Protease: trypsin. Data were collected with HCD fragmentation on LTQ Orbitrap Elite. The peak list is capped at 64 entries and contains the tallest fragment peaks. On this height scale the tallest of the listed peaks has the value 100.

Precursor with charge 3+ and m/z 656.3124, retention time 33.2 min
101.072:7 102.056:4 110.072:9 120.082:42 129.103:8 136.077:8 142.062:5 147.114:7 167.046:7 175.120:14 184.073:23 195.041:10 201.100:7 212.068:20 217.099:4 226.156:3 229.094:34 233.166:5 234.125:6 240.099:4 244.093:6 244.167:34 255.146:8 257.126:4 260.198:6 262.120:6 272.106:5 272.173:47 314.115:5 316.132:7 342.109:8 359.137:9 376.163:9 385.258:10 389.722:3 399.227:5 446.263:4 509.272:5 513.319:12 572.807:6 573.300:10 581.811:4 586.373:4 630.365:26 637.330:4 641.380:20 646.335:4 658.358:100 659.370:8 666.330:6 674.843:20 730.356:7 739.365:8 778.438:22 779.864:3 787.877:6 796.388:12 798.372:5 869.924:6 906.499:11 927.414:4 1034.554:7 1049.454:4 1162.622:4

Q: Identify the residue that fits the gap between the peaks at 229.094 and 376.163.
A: The gap equals 147.069 and corresponds to phenylalanine (F), which has a residue mass of 147.068.

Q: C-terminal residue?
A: That is arginine (R).

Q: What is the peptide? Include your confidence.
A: NNFNEGEQQQHQQIPR
Probability: 99%

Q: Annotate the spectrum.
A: 175.120 y1, 272.173 y2, 385.258 y3, 513.319 y4, 641.380 y5, 778.438 y6, 389.722 y6 2+, 906.499 y7, 1034.554 y8, 1162.622 y9, 581.811 y9 2+, 646.335 y10 2+, 674.843 y11 2+, 739.365 y12 2+, 796.388 y13 2+, 869.924 y14 2+, 229.094 b2, 376.163 b3, 255.146 y2-NH3, 509.272 y8-NH3 2+, 573.300 y9-NH3 2+, 637.330 y10-H2O 2+, 666.330 y11-NH3 2+, 730.356 y12-H2O 2+, 787.877 y13-NH3 2+, 212.068 b2-NH3, 359.137 b3-NH3, 201.100 a2, 234.125 int. NF-CO, 244.093 int. NE, 257.126 int. QQ, 262.120 int. NF, 101.072 imm. Q, 102.056 imm. E, 110.072 imm. H, 120.082 imm. F

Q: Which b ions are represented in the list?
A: b2 and b3.

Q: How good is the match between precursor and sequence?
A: Theoretical m/z 656.3087; mass error +5.7 ppm.

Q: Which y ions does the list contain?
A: y1, y2, y3, y4, y5, y6, y7, y8, y9, y10, y11, y12, y13 and y14.